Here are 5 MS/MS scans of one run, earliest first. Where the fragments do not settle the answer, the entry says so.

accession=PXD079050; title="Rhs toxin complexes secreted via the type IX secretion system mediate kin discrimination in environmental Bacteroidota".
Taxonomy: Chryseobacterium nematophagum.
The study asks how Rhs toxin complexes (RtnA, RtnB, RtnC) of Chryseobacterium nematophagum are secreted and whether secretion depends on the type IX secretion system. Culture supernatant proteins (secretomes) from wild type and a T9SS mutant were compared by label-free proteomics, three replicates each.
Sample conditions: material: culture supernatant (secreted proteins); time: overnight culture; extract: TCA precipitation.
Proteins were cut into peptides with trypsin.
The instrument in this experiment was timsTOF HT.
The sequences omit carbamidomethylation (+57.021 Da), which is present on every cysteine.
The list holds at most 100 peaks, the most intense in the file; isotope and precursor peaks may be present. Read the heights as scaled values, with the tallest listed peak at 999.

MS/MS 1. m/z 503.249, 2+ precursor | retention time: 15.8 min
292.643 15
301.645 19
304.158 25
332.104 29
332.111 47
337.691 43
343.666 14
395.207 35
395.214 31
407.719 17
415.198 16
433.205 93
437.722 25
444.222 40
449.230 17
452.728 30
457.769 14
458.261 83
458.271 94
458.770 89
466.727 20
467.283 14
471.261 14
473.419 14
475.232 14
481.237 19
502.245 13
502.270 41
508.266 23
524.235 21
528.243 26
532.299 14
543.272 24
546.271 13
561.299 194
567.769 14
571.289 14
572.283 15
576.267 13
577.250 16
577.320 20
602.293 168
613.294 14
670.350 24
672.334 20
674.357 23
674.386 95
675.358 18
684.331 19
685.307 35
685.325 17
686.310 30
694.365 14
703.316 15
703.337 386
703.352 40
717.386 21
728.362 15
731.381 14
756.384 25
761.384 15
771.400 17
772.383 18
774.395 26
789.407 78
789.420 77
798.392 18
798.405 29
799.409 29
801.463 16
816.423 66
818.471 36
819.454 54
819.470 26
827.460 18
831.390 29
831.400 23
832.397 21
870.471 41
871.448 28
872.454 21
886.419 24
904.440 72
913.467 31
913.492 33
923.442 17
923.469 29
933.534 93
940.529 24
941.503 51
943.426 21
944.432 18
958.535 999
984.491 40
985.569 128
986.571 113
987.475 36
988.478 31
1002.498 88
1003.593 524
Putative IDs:
#1 TDDLKEER (confidence 0.99)
Peak assignments: [(561.30, "y4"), (674.39, "y5"), (433.21, "y3"), (789.41, "y6"), (904.44, "y7"), (332.11, "b3"), (337.69, "y5++"), (395.21, "y6++"), (685.31, "b6-NH3"), (686.31, "b6-NH3 isotope"), (452.73, "y7++"), (831.39, "b7"), (304.16, "y2"), (886.42, "y7-H2O"), (832.40, "b7 isotope"), (684.33, "b6-H2O"), (772.38, "y6-NH3"), (771.40, "y6-H2O"), (415.20, "y3-H2O")]

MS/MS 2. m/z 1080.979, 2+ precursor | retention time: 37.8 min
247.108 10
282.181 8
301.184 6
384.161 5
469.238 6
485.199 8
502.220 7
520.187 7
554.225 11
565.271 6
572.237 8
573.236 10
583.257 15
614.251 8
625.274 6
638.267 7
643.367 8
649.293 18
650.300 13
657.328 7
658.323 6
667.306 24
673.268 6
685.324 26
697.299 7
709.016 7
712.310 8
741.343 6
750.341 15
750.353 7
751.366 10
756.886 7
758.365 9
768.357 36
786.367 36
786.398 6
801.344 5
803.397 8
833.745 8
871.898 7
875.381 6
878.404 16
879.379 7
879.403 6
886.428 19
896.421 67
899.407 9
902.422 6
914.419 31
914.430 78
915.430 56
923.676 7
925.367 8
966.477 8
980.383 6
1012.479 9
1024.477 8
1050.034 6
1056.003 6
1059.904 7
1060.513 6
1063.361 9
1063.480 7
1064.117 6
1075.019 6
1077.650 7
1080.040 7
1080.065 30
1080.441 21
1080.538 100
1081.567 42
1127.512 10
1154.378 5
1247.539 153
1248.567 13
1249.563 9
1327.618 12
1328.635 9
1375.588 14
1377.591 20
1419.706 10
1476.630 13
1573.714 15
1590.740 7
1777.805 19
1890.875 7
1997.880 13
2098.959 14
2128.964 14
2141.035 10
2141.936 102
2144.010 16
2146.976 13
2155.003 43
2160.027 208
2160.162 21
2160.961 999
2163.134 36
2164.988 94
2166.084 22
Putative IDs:
#1 YGYTSLTQPSSTYEYNMR (confidence 0.90)
Peak assignments: [(2160.96, "prec"), (1247.54, "y10"), (914.43, "b8"), (896.42, "b8-H2O"), (915.43, "b8 isotope"), (786.37, "b7"), (768.36, "b7-H2O"), (685.32, "b6"), (667.31, "b6-H2O"), (1777.81, "y15"), (886.43, "a8"), (583.26, "y4"), (1375.59, "y11"), (1997.88, "y17"), (1476.63, "y12"), (554.23, "b5-H2O"), (712.31, "y5"), (572.24, "b5"), (485.20, "b4"), (657.33, "a6"), (875.38, "y6"), (384.16, "b3")]

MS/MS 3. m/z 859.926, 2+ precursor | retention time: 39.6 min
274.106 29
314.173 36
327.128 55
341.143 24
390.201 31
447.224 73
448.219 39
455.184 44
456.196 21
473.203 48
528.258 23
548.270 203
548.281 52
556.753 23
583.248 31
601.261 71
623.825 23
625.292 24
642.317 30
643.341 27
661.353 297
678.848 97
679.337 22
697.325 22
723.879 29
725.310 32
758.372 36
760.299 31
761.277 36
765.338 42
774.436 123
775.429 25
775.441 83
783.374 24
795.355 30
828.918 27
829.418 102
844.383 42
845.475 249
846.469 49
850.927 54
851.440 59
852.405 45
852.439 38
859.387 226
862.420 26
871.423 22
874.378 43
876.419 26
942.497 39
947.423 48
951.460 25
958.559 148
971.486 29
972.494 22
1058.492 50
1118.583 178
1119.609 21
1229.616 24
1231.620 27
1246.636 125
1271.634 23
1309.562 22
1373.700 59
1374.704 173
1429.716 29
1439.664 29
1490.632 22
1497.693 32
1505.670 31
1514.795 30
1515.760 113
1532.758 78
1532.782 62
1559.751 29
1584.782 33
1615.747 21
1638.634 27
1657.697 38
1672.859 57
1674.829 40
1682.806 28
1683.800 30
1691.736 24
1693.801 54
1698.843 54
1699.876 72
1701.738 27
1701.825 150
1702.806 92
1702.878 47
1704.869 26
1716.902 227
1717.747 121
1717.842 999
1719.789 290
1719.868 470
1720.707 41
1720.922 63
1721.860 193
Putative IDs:
#1 ADSAQQCIALLTGNEK (confidence 0.99)
Peak assignments: [(661.35, "y6"), (845.48, "y8"), (548.27, "y5"), (1118.58, "y10"), (1374.70, "y12"), (958.56, "y9"), (1246.64, "y11"), (774.44, "y7"), (1515.76, "y14-NH3"), (678.85, "y12-H2O++"), (775.44, "y7 isotope"), (447.22, "y4"), (601.26, "b6"), (1532.78, "y14"), (327.13, "b4-H2O"), (850.93, "prec-H2O++"), (1058.49, "b10"), (473.20, "b5"), (455.18, "b5-H2O"), (874.38, "b8"), (758.37, "y14-NH3++"), (761.28, "b7"), (390.20, "y3"), (583.25, "b6-H2O"), (1514.80, "y14-H2O"), (274.11, "b3"), (643.34, "y6-H2O"), (1229.62, "y11-NH3"), (623.83, "y11++"), (679.34, "y12-NH3++")]

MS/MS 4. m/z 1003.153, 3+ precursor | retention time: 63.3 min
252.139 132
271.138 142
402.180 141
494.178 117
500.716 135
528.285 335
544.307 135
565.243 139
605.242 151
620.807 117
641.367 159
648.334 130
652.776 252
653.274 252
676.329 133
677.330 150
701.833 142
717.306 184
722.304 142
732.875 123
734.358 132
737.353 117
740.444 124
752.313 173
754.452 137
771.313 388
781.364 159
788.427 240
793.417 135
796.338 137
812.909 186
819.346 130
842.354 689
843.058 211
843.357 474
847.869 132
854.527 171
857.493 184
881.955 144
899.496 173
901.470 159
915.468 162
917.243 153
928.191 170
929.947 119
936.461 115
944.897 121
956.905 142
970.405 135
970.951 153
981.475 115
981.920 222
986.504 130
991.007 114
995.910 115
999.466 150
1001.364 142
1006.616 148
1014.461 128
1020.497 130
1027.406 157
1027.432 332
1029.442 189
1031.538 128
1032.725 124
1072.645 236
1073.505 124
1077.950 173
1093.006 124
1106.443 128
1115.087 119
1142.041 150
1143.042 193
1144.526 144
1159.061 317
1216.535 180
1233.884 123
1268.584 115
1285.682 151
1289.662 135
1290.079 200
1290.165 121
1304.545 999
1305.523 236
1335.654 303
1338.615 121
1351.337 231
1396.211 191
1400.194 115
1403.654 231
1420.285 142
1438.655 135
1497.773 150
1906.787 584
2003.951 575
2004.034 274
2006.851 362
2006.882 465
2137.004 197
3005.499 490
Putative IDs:
#1 LVPYGPLLFTPAM(+15.99)MGVNYGQACFEGMK (confidence 0.65)
#2 LVPYGPLLFTPAMM(+15.99)GVNYGQACFEGMK (confidence 0.25)
Peak assignments, assuming the first: [(1304.55, "y11"), (842.35, "y7"), (1906.79, "y17"), (843.36, "y7 isotope"), (771.31, "y6"), (1027.43, "y9"), (652.78, "y11++"), (653.27, "y11++ isotope"), (1077.95, "y19++"), (641.37, "internal PYGPLL"), (271.14, "internal GVN"), (722.30, "y13-NH3++"), (402.18, "internal MGVN"), (796.34, "y14++"), (970.41, "y8"), (1438.66, "y26-H2O++"), (740.44, "b7"), (944.90, "y17-H2O++"), (995.91, "y18-NH3++")]

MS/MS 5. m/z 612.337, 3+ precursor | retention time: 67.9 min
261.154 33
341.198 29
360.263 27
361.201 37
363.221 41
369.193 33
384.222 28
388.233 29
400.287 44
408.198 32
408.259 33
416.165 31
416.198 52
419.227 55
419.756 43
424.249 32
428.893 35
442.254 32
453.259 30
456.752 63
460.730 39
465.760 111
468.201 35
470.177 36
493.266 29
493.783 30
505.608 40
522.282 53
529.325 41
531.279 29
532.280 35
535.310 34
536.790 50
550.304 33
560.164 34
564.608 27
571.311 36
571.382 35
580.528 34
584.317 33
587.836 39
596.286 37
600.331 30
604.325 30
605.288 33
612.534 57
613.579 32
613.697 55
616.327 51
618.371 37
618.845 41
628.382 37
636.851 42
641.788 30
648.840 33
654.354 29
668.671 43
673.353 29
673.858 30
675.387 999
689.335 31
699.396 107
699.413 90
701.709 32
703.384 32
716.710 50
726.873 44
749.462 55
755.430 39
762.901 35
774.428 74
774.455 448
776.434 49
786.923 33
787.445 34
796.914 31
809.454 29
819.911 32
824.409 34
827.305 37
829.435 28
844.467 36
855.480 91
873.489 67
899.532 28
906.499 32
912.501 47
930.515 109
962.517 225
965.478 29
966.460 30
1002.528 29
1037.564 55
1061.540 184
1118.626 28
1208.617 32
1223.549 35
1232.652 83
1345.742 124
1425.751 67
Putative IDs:
#1 MKVAVVGSTGMVGQVMLK (confidence 0.99)
Peak assignments: [(675.39, "y6"), (774.46, "y7"), (962.52, "y9"), (1061.54, "b11"), (465.76, "b10++"), (930.52, "b10"), (855.48, "b9-H2O"), (873.49, "b9"), (456.75, "b10-H2O++"), (522.28, "b11-H2O++"), (416.20, "internal MVGQ"), (912.50, "b10-H2O"), (529.33, "b5"), (618.37, "y5"), (628.38, "b6"), (532.28, "y10++"), (703.38, "y14++"), (453.26, "y8++"), (604.33, "y12++"), (673.86, "b14++ isotope"), (341.20, "b3-H2O"), (531.28, "b11++"), (673.35, "b14++"), (384.22, "internal VGQV")]